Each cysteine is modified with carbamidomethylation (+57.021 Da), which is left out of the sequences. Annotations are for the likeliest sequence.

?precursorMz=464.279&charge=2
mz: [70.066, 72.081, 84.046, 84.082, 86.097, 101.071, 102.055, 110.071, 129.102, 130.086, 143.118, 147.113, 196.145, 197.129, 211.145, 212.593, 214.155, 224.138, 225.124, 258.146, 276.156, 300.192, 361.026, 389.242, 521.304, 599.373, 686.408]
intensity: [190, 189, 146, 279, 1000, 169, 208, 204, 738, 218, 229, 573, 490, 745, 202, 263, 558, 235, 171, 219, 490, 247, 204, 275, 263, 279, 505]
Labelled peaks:
| m/z | ion |
|---|---|
| 147.113 | y1 +K |
| 276.156 | y2 +E |
| 389.242 | y3 +I |
| 599.373 | y5 +PI |
| 300.192 | y5^2+ |
| 686.408 | y6 +S |
| 129.102 | y1-18 |
| 130.086 | y1-17 |
| 258.146 | y2-18 |
| 224.138 | b2-18 |
| 225.124 | b2-17 |
| 521.304 | b5-18 |
| 101.071 | a1 |
| 214.155 | a2 |
| 211.145 | PI internal |
| 70.066 | immonium P |
| 84.046 | immonium E-18 |
| 84.082 | immonium K-17 |
| 86.097 | immonium L/I |
| 102.055 | immonium E |
Putative peptide: QLSPIIEK (confidence 0.99)
Modifications: none | Backbone bonds with an ion: 5 of 7 | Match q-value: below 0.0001 | Precursor neutral mass: 926.543 Da | Residues the ladder does not order: Q1-L2, P4-I5

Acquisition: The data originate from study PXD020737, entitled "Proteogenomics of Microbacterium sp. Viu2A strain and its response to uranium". Sample: Microbacterium sp. Experimental condition: strain: Viu2A. Proteins were subjected to digestion with trypsin. The peptides were measured on Q Exactive HF.